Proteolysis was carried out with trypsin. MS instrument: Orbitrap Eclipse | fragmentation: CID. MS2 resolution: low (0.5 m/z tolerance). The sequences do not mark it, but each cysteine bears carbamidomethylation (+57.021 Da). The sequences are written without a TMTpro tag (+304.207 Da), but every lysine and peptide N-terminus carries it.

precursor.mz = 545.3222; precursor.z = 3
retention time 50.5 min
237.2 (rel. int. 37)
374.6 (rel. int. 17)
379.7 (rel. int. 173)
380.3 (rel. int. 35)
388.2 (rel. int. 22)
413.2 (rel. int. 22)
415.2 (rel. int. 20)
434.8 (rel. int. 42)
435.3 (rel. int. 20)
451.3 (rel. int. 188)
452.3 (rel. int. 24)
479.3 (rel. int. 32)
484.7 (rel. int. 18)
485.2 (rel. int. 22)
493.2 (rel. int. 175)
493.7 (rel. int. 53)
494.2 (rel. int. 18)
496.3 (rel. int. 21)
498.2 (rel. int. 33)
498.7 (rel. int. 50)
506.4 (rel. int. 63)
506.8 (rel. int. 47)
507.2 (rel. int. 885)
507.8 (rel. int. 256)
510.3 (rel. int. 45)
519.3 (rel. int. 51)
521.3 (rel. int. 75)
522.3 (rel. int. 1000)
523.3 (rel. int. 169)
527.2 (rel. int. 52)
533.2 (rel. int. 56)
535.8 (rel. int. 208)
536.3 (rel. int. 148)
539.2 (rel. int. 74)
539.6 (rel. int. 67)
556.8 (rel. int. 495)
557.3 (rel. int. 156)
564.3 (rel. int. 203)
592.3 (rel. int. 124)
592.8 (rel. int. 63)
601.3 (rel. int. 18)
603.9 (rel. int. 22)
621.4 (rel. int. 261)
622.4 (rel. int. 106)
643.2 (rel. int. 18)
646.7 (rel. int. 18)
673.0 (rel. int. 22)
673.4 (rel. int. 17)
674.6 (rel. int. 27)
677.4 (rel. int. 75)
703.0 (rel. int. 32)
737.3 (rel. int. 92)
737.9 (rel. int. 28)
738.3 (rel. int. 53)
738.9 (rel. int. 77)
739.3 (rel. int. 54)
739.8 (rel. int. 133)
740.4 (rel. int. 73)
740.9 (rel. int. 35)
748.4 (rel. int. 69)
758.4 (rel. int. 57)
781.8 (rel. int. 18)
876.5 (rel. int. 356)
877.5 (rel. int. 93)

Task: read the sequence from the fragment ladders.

With m/z 545.3222 and charge 3+, the precursor has a neutral mass of 1632.945 Da.

Starting from water plus a proton (19.018), the y series reads from the C-terminus:
y1 451.3: +432.3 = K(+304.21)
y2 522.3: +71.0 = A
y3 621.4: +99.1 = V
y4 758.4: +137.0 = H
Gap between the last y ion and the whole peptide (MH+): 875.6 = residues not identified by this step

Here is the b series, read from the N-terminus and starting from a proton (1.007):
b 564.3: +563.3 = possibly C(+57.02) + V, or M + Q, after taking off the terminal +304.21 (order not shown)
b 677.4: +113.1 = L/I
b 748.4: +71.0 = A
b 876.5: +128.1 = Q

The steps fix (563.3 Da)LAQHVAK, where a mass stands for residues that they leave open. Each L may be isoleucine.

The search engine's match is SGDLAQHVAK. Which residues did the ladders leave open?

The gap of 563.3 is [TMTpro]-SGD, calculated 563.288.
Total: 1632.944 Da calculated, 1632.945 Da from the precursor.

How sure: near certain, 99%
Peak annotations: 379.7 [y4++], 451.3 [y1+], 452.3 [y1+ M+1], 479.3 [y6++], 507.2 [b7++], 522.3 [y2+], 523.3 [y2+ M+1], 535.8 [y7++], 556.8 [b8++], 564.3 [b3+], 592.3 [b9++], 621.4 [y3+], 622.4 [y3+ M+1], 677.4 [b4+], 740.4 [y4-H2O+], 748.4 [b5+], 758.4 [y4+], 876.5 [b6+], 877.5 [b6+ M+1]